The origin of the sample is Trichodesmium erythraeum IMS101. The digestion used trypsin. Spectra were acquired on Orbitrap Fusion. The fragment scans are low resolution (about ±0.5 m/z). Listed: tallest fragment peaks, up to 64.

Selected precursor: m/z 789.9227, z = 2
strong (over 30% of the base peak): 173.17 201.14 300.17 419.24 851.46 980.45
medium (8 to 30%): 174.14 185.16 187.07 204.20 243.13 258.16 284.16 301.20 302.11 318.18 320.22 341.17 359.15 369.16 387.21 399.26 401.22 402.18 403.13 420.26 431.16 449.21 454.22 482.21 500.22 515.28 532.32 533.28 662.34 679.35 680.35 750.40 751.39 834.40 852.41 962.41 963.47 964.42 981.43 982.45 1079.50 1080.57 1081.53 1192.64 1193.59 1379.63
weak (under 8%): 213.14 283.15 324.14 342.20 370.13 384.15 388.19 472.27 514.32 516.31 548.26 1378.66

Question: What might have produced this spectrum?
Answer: SIGELVETAFITNGK (99%)

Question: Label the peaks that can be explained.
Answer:
| m/z | ion |
|---|---|
| 204.20 | y(2) +GK |
| 318.18 | y(3) +N |
| 419.24 | y(4) +T |
| 532.32 | y(5) +I |
| 679.35 | y(6) +F |
| 750.40 | y(7) +A |
| 851.46 | y(8) +T |
| 980.45 | y(9) +E |
| 1079.50 | y(10) +V |
| 1192.64 | y(11) +L |
| 1378.66 | y(13) +GE |
| 201.14 | b(2) +SI |
| 258.16 | b(3) +G |
| 387.21 | b(4) +E |
| 500.22 | b(5) +L |
| 187.07 | y(2)-NH3 |
| 300.17 | y(3)-H2O |
| 401.22 | y(4)-H2O |
| 402.18 | y(4)-NH3 |
| 514.32 | y(5)-H2O |
| 515.28 | y(5)-NH3 |
| 662.34 | y(6)-NH3 |
| 834.40 | y(8)-NH3 |
| 369.16 | b(4)-H2O |
| 482.21 | b(5)-H2O |
| 173.17 | a(2) |
| 359.15 | a(4) |
| 472.27 | a(5) |
| 388.19 | b(4)+i |
| 420.26 | y(4)+i |
| 533.28 | y(5)+i |
| 680.35 | y(6)+i |
| 751.39 | y(7)+i |
| 852.41 | y(8)+i |
| 1193.59 | y(11)+i |